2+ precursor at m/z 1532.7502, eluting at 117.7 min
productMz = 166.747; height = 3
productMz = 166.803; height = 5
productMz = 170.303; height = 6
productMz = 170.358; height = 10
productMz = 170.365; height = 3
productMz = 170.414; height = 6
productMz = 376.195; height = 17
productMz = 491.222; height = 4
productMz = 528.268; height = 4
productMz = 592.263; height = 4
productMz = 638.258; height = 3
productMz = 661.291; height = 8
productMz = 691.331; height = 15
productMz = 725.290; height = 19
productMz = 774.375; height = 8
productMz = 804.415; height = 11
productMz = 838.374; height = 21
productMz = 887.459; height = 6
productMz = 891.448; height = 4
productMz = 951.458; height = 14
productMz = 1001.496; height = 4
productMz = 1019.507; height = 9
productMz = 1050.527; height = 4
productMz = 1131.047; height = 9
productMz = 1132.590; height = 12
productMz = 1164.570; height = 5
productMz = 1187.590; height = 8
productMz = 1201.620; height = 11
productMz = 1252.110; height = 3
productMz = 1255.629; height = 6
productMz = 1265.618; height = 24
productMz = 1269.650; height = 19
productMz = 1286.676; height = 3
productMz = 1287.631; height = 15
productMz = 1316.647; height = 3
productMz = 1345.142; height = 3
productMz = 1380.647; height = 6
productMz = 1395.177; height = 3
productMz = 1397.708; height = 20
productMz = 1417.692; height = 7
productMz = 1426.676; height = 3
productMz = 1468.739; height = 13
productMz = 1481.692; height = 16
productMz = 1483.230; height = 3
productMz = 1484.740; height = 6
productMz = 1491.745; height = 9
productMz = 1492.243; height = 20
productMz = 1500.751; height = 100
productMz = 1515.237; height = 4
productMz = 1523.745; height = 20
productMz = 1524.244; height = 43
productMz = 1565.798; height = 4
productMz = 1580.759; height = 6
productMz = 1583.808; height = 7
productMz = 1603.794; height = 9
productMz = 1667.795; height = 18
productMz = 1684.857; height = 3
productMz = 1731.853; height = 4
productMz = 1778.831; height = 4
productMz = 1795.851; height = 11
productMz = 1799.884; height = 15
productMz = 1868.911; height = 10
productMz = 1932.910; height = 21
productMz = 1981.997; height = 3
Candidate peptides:
* VLYDAEISQIHQSVTDTNVILSM[+15.9949]DNSR [almost certain, 99%]
Theoretical neutral mass: 3063.4819 Da
Mass error: +1.3 ppm
Backbone bonds with an ion: 22 of 26
Source protein: Keratin, type II cytoskeletal 2 epidermal (KRT2, P35908)
Measured neutral mass: 3063.486 Da
Matched peaks:
productMz = 166.747; height = 3; annotation = ?
productMz = 166.803; height = 5; annotation = ?
productMz = 170.303; height = 6; annotation = ?
productMz = 170.358; height = 10; annotation = ?
productMz = 170.365; height = 3; annotation = ?
productMz = 170.414; height = 6; annotation = ?
productMz = 376.195; height = 17; annotation = y3
productMz = 491.222; height = 4; annotation = y4
productMz = 528.268; height = 4; annotation = ?
productMz = 592.263; height = 4; annotation = ?
productMz = 638.258; height = 3; annotation = y5
productMz = 661.291; height = 8; annotation = y6-CH4SO
productMz = 691.331; height = 15; annotation = b6
productMz = 725.290; height = 19; annotation = y6
productMz = 774.375; height = 8; annotation = y7-CH4SO
productMz = 804.415; height = 11; annotation = b7
productMz = 838.374; height = 21; annotation = y7
productMz = 887.459; height = 6; annotation = y8-CH4SO
productMz = 891.448; height = 4; annotation = b8
productMz = 951.458; height = 14; annotation = y8
productMz = 1001.496; height = 4; annotation = b9-H2O
productMz = 1019.507; height = 9; annotation = b9
productMz = 1050.527; height = 4; annotation = y9
productMz = 1131.047; height = 9; annotation = y20²⁺
productMz = 1132.590; height = 12; annotation = b10
productMz = 1164.570; height = 5; annotation = y10
productMz = 1187.590; height = 8; annotation = y21²⁺
productMz = 1201.620; height = 11; annotation = y11-CH4SO
productMz = 1252.110; height = 3; annotation = y22²⁺
productMz = 1255.629; height = 6; annotation = ?
productMz = 1265.618; height = 24; annotation = y11
productMz = 1269.650; height = 19; annotation = b11
productMz = 1286.676; height = 3; annotation = ?
productMz = 1287.631; height = 15; annotation = ?
productMz = 1316.647; height = 3; annotation = y12-CH4SO
productMz = 1345.142; height = 3; annotation = ?
productMz = 1380.647; height = 6; annotation = y12
productMz = 1395.177; height = 3; annotation = ?
productMz = 1397.708; height = 20; annotation = b12
productMz = 1417.692; height = 7; annotation = y13-CH4SO
productMz = 1426.676; height = 3; annotation = y25²⁺
productMz = 1468.739; height = 13; annotation = ?
productMz = 1481.692; height = 16; annotation = y13
productMz = 1483.230; height = 3; annotation = y26²⁺
productMz = 1484.740; height = 6; annotation = b13
productMz = 1491.745; height = 9; annotation = ?
productMz = 1492.243; height = 20; annotation = ?
productMz = 1500.751; height = 100; annotation = prec-CH4SO²⁺
productMz = 1515.237; height = 4; annotation = ?
productMz = 1523.745; height = 20; annotation = prec-H2O²⁺
productMz = 1524.244; height = 43; annotation = prec-NH3²⁺
productMz = 1565.798; height = 4; annotation = b14-H2O
productMz = 1580.759; height = 6; annotation = y14
productMz = 1583.808; height = 7; annotation = b14
productMz = 1603.794; height = 9; annotation = y15-CH4SO
productMz = 1667.795; height = 18; annotation = y15
productMz = 1684.857; height = 3; annotation = b15
productMz = 1731.853; height = 4; annotation = y16-CH4SO
productMz = 1778.831; height = 4; annotation = y16-NH3
productMz = 1795.851; height = 11; annotation = y16
productMz = 1799.884; height = 15; annotation = b16
productMz = 1868.911; height = 10; annotation = y17-CH4SO
productMz = 1932.910; height = 21; annotation = y17
productMz = 1981.997; height = 3; annotation = y18-CH4SO

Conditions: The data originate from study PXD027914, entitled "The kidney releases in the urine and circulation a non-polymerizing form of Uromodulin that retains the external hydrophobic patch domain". The biological source of the sample is Homo sapiens. Recorded for this sample: method: Orbitrap Fusion Lumos, trypsin digest, EThcD. Proteolysis was carried out with trypsin. Fragmentation was carried out by HCD.